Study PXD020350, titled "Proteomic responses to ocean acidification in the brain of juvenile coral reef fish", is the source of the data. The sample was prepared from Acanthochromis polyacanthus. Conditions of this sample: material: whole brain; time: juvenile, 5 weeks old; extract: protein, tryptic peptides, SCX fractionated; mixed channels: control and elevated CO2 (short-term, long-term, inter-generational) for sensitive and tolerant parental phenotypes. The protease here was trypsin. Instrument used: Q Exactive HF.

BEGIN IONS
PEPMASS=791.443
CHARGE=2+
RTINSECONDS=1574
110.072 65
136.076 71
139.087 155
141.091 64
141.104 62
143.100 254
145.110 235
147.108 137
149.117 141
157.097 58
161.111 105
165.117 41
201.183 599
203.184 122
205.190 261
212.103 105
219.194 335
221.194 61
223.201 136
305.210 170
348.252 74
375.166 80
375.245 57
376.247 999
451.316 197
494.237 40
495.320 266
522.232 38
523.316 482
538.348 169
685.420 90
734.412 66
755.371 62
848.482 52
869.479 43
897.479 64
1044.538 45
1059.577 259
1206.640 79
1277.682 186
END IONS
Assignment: (itraq8)-AFPNYFSK(itraq8) (near certain, 99%)
PTMs: an iTRAQ 8-plex tag on the N-terminus and an iTRAQ 8-plex tag on K8 | Explained intensity: 51% | Bond coverage: 6 of 7 | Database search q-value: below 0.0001 | Source protein: Cytochrome b-c1 complex subunit 8 (A0A3Q1FU21) | Taxon: Acanthochromis polyacanthus | Precursor neutral mass: 1580.871 Da | Stretches of unproven order: P3-N4
Identified fragments: y1 = 451.316 | y2 = 538.348 | y3 = 685.420 | y4 = 848.482 | y6 = 1059.577 | y7 = 1206.640 | b1 = 376.247 | b2 = 523.316 | b4 = 734.412 | b5 = 897.479 | b6 = 1044.538 | a1 = 348.252 | a2 = 495.320 | a5 = 869.479 | int. PN = 212.103 | int. PNY = 375.166 | int. FPNY = 522.232 | immonium Y = 136.076 | whole tag = 305.210